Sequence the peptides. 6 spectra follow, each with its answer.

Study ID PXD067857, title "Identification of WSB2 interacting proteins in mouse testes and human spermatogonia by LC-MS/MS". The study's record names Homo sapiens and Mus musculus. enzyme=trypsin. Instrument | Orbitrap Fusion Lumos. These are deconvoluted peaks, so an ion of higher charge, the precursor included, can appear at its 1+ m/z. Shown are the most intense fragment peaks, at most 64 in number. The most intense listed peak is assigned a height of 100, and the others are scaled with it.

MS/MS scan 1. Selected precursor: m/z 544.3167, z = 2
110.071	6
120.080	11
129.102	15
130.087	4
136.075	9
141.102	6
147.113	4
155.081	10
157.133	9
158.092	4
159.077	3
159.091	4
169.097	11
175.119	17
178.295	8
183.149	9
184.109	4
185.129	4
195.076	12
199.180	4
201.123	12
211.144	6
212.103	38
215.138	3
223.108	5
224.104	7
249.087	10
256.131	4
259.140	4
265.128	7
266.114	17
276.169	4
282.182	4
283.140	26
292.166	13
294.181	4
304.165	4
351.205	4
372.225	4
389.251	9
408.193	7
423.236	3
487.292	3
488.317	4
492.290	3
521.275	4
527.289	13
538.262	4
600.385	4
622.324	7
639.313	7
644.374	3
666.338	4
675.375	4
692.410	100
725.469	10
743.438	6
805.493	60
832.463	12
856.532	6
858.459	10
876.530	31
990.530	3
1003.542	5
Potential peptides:
* NPAIFGVLTR (99%)
Peak labels: F immonium = 120.08, internal PA-28 = 141.10, internal AI-28 = 157.13, y1-17 = 158.09, internal PA = 169.10, y1 = 175.12, a2 = 184.11, internal AI = 185.13, b2-17 = 195.08, b2 = 212.10, internal LT = 215.14, y2-17 = 259.14, b3-18 = 265.13, b3-17 = 266.11, y2 = 276.17, internal PAI = 282.18, b3 = 283.14, internal FGV = 304.17, y3-17 = 372.23, y3 = 389.25, y9^2 = 487.29, y4 = 488.32, y6 = 692.41, y7 = 805.49, y8 = 876.53

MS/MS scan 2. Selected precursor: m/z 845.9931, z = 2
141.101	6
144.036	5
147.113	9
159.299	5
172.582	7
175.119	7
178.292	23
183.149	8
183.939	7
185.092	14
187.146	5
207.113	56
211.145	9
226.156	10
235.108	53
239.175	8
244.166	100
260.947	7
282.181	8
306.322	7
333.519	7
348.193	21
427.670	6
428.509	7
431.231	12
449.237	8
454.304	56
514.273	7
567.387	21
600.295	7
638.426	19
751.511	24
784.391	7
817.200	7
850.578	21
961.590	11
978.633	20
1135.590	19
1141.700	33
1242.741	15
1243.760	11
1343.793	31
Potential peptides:
* SFLTTYQVLALPIPK (99%)
Peak labels: y1 = 147.11, internal LP-28 = 183.15, a2 = 207.11, internal LP = 211.15, y2-18 = 226.16, b2 = 235.11, y2 = 244.17, internal ALP = 282.18, b3 = 348.19, b4-18 = 431.23, b4 = 449.24, y4 = 454.30, y5 = 567.39, y6 = 638.43, y7 = 751.51, y8 = 850.58, y9 = 978.63, y10 = 1141.70, y11 = 1242.74, y12 = 1343.79

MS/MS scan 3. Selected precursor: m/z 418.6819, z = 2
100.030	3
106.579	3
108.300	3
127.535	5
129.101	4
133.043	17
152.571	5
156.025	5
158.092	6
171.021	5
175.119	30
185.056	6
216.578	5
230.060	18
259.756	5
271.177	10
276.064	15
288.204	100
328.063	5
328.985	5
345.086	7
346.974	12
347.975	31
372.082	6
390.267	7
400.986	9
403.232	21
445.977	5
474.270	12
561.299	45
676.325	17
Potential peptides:
* C[Carbamidomethyl]DSADLR (99%)
Peak labels: a1 = 133.04, y1-17 = 158.09, y1 = 175.12, y2-17 = 271.18, b2 = 276.06, y2 = 288.20, b3-18 = 345.09, y3 = 403.23, y4 = 474.27, y5 = 561.30, y6 = 676.33

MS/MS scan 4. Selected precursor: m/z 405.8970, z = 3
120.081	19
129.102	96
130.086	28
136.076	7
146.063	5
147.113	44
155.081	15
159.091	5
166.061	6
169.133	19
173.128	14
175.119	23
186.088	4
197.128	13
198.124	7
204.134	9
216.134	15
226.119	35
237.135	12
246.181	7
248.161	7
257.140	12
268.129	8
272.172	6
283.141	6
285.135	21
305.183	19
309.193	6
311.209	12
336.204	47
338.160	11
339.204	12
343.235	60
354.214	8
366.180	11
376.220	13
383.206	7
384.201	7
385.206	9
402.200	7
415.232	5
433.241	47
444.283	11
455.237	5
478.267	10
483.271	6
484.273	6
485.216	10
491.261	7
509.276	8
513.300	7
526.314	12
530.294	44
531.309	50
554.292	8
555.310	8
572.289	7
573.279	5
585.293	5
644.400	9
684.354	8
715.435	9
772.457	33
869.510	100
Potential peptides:
* MSKPGAISTPVK (99%)
Peak labels: y1-18 = 129.10, y1-17 = 130.09, y1 = 147.11, internal PGA = 226.12, y2 = 246.18, internal PGAI = 339.20, y3 = 343.24, internal KPGA = 354.21, internal STPV = 385.21, y4 = 444.28, y5-18 = 513.30, y5 = 531.31, b6 = 572.29, y6 = 644.40, y7 = 715.44, y8 = 772.46, y9 = 869.51

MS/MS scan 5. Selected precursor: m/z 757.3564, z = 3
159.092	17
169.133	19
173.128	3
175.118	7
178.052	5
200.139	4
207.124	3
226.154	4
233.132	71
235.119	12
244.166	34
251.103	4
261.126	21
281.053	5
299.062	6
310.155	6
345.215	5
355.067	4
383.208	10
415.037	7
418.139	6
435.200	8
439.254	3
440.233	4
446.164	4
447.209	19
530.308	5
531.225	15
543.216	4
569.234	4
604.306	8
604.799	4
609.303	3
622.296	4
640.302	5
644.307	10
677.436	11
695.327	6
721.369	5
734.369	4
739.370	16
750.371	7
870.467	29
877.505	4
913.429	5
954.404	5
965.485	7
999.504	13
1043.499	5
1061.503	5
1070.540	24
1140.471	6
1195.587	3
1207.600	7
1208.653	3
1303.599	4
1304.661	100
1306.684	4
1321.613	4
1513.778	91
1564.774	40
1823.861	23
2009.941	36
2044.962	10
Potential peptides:
* M[Oxidation]LWGSDPYPHAEPQQATTPK (99%)
Peak labels: W immonium = 159.09, internal PH-28 = 207.12, y2-18 = 226.15, a2 = 233.13, internal PH = 235.12, y2 = 244.17, b2 = 261.13, y3 = 345.22, b3-64 = 383.21, internal PHAE = 435.20, internal WGSD = 446.16, b3 = 447.21, y11^2 = 604.31, y13^2 = 734.37, y8 = 870.47, b17-18^2 = 954.40, y9 = 999.50, y10 = 1070.54, y11 = 1207.60, y12 = 1304.66, y14 = 1564.77, y17 = 1823.86, y18 = 2009.94

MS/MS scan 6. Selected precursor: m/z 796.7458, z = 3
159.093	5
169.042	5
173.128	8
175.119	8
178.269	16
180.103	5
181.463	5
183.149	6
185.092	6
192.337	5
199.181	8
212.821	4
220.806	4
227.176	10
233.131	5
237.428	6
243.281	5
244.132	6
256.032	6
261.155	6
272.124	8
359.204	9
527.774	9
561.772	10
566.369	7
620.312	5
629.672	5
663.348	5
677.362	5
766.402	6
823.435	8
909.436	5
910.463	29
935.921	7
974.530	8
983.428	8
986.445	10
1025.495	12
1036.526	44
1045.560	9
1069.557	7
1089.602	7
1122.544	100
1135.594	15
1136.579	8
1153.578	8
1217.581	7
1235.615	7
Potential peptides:
* M[Oxidation]LAQAVHSLSVIPDSGYISEVR (90%)
Peak labels: y1 = 175.12, a2 = 233.13, b10^2 = 527.77, y10^2 = 561.77, y6 = 766.40, y7 = 823.44, y8 = 910.46, y9 = 1025.50, b10-18 = 1036.53, b11-64 = 1089.60, y10 = 1122.54, b11-18 = 1135.59, b11-17 = 1136.58, y11 = 1235.62